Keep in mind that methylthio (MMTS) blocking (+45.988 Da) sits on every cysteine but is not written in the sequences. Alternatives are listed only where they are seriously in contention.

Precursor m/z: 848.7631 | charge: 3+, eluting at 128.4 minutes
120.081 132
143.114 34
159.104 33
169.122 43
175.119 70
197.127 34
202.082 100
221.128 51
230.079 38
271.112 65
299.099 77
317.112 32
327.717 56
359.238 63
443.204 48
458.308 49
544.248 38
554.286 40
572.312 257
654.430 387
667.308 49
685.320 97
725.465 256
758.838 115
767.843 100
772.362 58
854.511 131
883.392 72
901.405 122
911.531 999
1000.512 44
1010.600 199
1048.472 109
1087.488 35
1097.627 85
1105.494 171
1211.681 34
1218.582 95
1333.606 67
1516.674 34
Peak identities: 175.119: y1, 359.238: y3, 458.308: y4, 654.430: y6, 327.717: y6^2, 725.465: y7, 854.511: y8, 911.531: y9, 1010.600: y10, 1097.627: y11, 1211.681: y12, 443.204: b4, 772.362: b7, 901.405: b8, 1048.472: b9, 1105.494: b10, 1218.582: b11, 1333.606: b12, 667.308: b12^2, 767.843: b14^2, 883.392: b8-H2O, 1087.488: b10-H2O, 544.248: b10-H2O^2, 1516.674: b14-H2O, 758.838: b14-H2O^2, 221.128: a2, 197.127: int PV, 202.082: int NS, 230.079: int DN, 299.099: int DNS-H2O, 317.112: int DNS, 120.081: imm F
Suggested sequence: TFGHELSEFGLDNSVGEAPVVAIR
Estimated probability: 0.99
Molecular formula: C113H174N30O37; Calculated monoisotopic mass: 2543.2656 Da; Intensity explained: 86%; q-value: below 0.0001; Species: Gallus gallus

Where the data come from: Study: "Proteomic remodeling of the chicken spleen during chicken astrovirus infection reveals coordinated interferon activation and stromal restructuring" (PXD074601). Organism(s): Gallus gallus. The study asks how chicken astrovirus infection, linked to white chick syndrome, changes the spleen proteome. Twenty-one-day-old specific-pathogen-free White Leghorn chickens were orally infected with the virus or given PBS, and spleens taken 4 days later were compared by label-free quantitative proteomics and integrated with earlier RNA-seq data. For digestion, trypsin was used. The peptides were measured on Q Exactive.